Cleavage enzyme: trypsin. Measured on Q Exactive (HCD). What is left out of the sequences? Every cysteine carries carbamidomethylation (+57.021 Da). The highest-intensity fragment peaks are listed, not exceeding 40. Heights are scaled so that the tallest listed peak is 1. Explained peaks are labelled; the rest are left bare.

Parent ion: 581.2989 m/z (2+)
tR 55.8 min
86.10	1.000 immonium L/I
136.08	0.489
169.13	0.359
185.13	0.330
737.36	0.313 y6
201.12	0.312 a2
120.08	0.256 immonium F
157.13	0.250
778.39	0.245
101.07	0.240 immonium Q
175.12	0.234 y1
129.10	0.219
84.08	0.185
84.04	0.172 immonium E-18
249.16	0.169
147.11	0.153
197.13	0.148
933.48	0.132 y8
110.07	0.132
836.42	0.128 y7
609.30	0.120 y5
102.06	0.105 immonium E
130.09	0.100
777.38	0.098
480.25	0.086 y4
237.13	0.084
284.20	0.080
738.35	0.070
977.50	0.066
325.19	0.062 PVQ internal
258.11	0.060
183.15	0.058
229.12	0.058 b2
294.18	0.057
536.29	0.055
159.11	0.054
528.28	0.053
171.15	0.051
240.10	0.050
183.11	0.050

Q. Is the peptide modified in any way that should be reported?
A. None to report.

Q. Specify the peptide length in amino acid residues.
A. 10 residues.

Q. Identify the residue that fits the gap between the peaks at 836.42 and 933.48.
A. Spacing 97.06 -> proline (P), residue mass 97.05.

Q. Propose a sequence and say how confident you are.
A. DLPVQEFASR (prob. 99%)

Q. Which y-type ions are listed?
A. y1, y4, y5, y6, y7 and y8.